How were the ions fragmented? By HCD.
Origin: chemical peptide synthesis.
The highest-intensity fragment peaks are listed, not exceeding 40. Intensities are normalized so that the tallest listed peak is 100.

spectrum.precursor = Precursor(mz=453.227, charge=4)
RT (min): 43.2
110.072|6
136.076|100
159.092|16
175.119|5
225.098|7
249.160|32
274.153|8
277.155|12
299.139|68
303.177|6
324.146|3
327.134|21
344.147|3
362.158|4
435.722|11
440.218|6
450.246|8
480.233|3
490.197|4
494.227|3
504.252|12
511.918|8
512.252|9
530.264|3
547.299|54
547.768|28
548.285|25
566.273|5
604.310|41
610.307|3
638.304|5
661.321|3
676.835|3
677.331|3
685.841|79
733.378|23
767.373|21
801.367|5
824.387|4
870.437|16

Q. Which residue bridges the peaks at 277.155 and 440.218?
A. Observed 163.063, residue mass 163.063, matched to tyrosine (Y).

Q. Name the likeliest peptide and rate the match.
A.
- IYYYISHHWPFQR [99%]

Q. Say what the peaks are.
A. 175.119 (y1) | 303.177 (y2) | 450.246 (y3) | 547.299 (y4) | 274.153 (y4++) | 733.378 (y5) | 870.437 (y6) | 435.722 (y6++) | 504.252 (y7++) | 547.768 (y8++) | 604.310 (y9++) | 685.841 (y10++) | 767.373 (y11++) | 511.918 (y11+++) | 566.273 (y12+++) | 277.155 (b2) | 440.218 (b3) | 676.835 (y10-H2O++) | 677.331 (y10-NH3++) | 249.160 (a2) | 225.098 (internal SH) | 299.139 (internal YY-CO) | 324.146 (internal HW) | 327.134 (internal YY) | 344.147 (internal SHH-H2O) | 362.158 (internal SHH) | 490.197 (internal YYY) | 110.072 (immonium H) | 136.076 (immonium Y) | 159.092 (immonium W) | 512.252 (y11+++ 13C)